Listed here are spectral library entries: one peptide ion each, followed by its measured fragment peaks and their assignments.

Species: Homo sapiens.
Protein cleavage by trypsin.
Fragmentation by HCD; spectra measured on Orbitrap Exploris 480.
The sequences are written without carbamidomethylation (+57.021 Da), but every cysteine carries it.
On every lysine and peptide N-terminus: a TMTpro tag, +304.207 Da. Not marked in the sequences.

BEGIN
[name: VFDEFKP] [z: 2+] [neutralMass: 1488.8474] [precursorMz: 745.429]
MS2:
110.071 [39]
120.080 [58] [Imm-F]
136.076 [48]
159.092 [19]
175.119 [41]
230.170 [74]
232.176 [19]
233.180 [41]
305.214 [100] [intact tag]
323.225 [50]
376.287 [51] [a1]
388.287 [70]
404.283 [86] [b1]
451.318 [56]
548.372 [47] [y2]
551.350 [25] [b2]
646.390 [29]
666.378 [77] [b3]
673.900 [21]
687.898 [56] [b6 2+]
695.439 [18] [y3]
709.418 [21] [internal EFK]
795.419 [66] [b4]
824.482 [27] [y4]
914.491 [28] [a5]
939.510 [19] [y5]
942.484 [69] [b5]
959.516 [39]
971.515 [25]
1086.580 [41] [y6]
1213.653 [21]
1214.651 [41]
1218.661 [42]
1260.699 [18]
1328.734 [29]
1329.731 [79]
1331.730 [39]
1332.751 [45]
1333.739 [67]
1334.746 [71]
END
ID confidence: 99%

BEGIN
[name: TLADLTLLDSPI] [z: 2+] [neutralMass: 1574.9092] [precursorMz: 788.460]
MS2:
120.081 [26]
144.102 [13]
157.097 [7] [internal SP-CO]
175.119 [12]
184.097 [7]
185.092 [8] [internal SP]
186.112 [10]
187.071 [7] [internal AD]
189.123 [8]
217.133 [11]
229.117 [7] [internal DL]
229.154 [100] [y2]
245.128 [7]
247.128 [14]
305.214 [10] [intact tag]
316.186 [11] [y3]
323.224 [7]
332.128 [6]
334.160 [9]
402.245 [18]
406.261 [10] [b1]
451.269 [19]
451.319 [11]
460.274 [12]
517.273 [9]
519.345 [12] [b2]
590.383 [18] [b3]
646.385 [7]
705.409 [67] [b4]
745.453 [10]
759.399 [9]
818.493 [30] [b5]
901.529 [41] [b6-H2O]
919.539 [38] [b6]
929.503 [13]
1000.541 [10]
1014.615 [8] [b7-H2O]
1032.626 [14] [b7]
1244.662 [16]
1260.733 [15] [b9]
END
ID confidence: 99%